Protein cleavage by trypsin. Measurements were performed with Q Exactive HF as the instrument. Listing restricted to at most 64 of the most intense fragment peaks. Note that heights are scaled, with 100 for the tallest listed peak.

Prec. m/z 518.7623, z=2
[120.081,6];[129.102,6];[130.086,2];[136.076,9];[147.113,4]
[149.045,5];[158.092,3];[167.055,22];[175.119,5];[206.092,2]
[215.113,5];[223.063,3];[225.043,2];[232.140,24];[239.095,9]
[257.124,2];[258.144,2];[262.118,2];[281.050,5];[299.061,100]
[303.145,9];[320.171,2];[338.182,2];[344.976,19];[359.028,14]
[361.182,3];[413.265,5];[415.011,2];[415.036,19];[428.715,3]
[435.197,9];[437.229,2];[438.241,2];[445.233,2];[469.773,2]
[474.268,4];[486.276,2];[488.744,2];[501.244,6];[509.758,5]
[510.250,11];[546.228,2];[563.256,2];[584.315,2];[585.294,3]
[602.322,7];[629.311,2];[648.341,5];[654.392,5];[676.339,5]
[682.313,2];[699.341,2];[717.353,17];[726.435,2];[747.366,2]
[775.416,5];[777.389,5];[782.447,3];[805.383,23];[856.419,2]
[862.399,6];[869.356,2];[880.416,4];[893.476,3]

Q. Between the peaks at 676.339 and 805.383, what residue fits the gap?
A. The two peaks differ by 129.044; this matches glutamate (E), residue mass 129.043.

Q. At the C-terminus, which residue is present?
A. Arginine (R)

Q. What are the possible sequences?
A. YRDQLEGR, probability 0.99

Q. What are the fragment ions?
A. y2 at 232.140 | b6 at 805.383 | y6 at 717.353 | precursor-NH3++ at 510.250 | b2-NH3 at 303.145 | imm Y at 136.076 | b3 at 435.197 | y5 at 602.322 | b7 at 862.399 | y1 at 175.119 | b5 at 676.339 | precursor-H2O++ at 509.758 | a6 at 777.389 | y2-NH3 at 215.113 | a5 at 648.341 | y4 at 474.268 | y1-NH3 at 158.092 | y7-NH3++ at 428.715 | y3 at 361.182 | y5-NH3 at 585.294 | y7-NH3 at 856.419 | y5-H2O at 584.315 | b2 at 320.171 | y6-H2O at 699.341 | b4-NH3 at 546.228 | y7++ at 437.229 | b4 at 563.256

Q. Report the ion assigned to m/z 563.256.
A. Ion b4 is the peak at m/z 563.256: the first 4 residues (YRDQ), charge 1+.